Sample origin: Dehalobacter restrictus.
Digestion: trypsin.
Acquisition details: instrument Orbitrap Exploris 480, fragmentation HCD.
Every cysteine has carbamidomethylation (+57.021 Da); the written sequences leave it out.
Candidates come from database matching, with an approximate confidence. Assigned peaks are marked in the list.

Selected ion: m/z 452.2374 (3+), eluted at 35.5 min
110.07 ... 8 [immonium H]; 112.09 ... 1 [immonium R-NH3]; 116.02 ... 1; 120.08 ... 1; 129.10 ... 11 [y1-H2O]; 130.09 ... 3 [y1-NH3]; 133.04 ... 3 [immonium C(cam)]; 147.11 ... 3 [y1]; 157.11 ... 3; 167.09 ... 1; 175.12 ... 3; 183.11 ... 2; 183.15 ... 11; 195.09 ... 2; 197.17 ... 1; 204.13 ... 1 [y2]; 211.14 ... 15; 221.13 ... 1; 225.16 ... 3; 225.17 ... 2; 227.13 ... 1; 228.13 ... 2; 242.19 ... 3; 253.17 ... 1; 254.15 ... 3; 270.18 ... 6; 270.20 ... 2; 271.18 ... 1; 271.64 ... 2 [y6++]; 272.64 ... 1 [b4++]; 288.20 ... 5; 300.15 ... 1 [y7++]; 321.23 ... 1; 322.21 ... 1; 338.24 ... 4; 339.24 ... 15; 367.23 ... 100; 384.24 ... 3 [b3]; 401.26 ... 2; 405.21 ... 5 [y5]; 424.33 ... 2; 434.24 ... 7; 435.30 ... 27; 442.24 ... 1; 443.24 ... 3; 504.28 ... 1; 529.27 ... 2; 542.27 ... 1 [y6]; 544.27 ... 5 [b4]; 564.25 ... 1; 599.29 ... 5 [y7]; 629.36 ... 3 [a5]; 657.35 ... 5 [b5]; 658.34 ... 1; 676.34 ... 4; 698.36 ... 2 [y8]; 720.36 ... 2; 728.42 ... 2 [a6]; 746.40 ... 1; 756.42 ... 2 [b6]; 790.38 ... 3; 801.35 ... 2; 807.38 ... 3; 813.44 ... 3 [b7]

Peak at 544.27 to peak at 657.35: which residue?
Gap: 113.08 | Match: leucine or isoleucine (L/I) | Residue mass: 113.08

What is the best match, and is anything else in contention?
RNICLVGHGGSGK
Assignment confidence: 98%

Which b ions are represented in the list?
b3, b4, b5, b6 and b7.

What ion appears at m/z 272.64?
mz=272.64; ion=b4++; description=the first 4 residues (RNIC), charge 2+

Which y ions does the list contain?
y1, y2, y5, y6, y7 and y8.